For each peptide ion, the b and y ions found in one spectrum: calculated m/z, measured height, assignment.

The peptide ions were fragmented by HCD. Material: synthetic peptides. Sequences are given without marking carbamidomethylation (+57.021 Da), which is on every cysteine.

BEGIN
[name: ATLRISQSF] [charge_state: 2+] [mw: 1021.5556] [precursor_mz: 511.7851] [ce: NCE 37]
idx	Product m/z	abundance	Ion
1	166.086	999	y1
2	173.092	150	b2
3	253.118	390	y2
4	321.700	20	b6++
5	442.277	320	b4
6	555.361	100	b5
7	642.393	240	b6
8	737.394	90	y6
9	770.452	509	b7
10	850.478	190	y7
11	857.484	140	b8
12	951.526	40	y8
END

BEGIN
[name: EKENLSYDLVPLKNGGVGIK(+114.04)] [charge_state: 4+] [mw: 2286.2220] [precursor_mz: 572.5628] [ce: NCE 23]
idx	Product m/z	abundance	Ion
1	261.156	100	y1
2	366.221	80	y10+++
3	374.240	20	y2
4	399.243	10	y11+++
5	431.261	50	y3
6	490.222	30	b8++
7	529.635	10	y14+++
8	546.764	70	b9++
9	548.827	999	y10++
10	596.298	60	b10++
11	598.362	90	y11++
12	614.314	20	b5
13	654.904	20	y12++
14	701.346	20	b6
15	712.417	40	y13++
16	758.416	10	y7
17	793.949	40	y14++
18	879.457	30	b16++
19	886.510	20	y8
20	957.502	20	b18++
21	979.437	60	b8
22	1092.521	110	b9
23	1096.647	30	y10
24	1191.589	40	b10
END

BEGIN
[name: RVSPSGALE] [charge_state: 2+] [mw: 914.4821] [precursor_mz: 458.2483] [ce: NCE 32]
idx	Product m/z	abundance	Ion
1	148.060	380	y1
2	256.177	10	b2
3	261.145	180	y2
4	328.180	30	b7++
5	343.209	30	b3
6	527.294	20	b5
7	584.315	350	b6
8	655.352	999	b7
9	768.436	240	b8
END

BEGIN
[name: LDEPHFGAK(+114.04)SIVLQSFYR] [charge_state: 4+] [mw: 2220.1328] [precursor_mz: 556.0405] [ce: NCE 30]
idx	Product m/z	abundance	Ion
1	175.119	100	y1
2	229.118	310	b2
3	243.129	30	y3++
4	296.640	30	b5++
5	338.182	150	y2
6	350.674	50	y5++
7	358.161	70	b3
8	407.216	60	y6++
9	437.223	20	b11+++
10	470.245	30	b12+++
11	485.251	210	y3
12	513.293	20	y8++
13	555.272	60	b9++
14	556.809	50	y9++
15	572.283	999	y4
16	592.273	60	b5
17	598.788	120	b10++
18	622.000	30	y15+++
19	655.330	110	b11++
20	677.878	30	y10++
21	700.341	939	y5
22	703.357	80	y17+++
23	704.865	150	b12++
24	713.396	30	y11++
25	739.341	30	b6
26	761.407	30	b13++
27	813.425	729	y6
28	815.441	90	y13++
29	867.400	30	b8
30	912.494	390	y7
31	932.497	30	y15++
32	1025.578	50	y8
33	1109.537	20	b9
34	1112.610	60	y9
35	1196.569	30	b10
END

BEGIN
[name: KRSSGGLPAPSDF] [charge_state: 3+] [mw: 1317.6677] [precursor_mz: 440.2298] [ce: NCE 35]
idx	Product m/z	abundance	Ion
1	166.086	999	y1
2	281.113	250	y2
3	343.701	180	b7++
4	368.145	20	y3
5	392.227	320	b8++
6	427.746	450	b9++
7	465.198	80	y4
8	476.272	40	b10++
9	519.788	20	b11++
10	573.310	70	b6
11	577.302	50	b12++
12	686.394	380	b7
13	783.447	40	b8
14	854.484	260	b9
END

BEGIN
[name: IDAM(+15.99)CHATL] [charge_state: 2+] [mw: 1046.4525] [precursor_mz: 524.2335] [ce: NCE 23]
idx	Product m/z	abundance	Ion
1	132.102	110	y1
2	229.118	679	b2
3	233.150	230	y2
4	300.155	140	b3
5	304.187	30	y3
6	372.644	40	b6++
7	408.162	150	b7++
8	410.178	290	y7++
9	441.246	70	y4
10	447.191	70	b4
11	458.686	719	b8++
12	467.691	140	y8++
13	601.276	130	y5
14	607.221	10	b5
15	744.280	80	b6
16	748.312	200	y6
17	815.317	230	b7
18	819.349	929	y7
19	916.365	230	b8
20	934.376	999	y8
END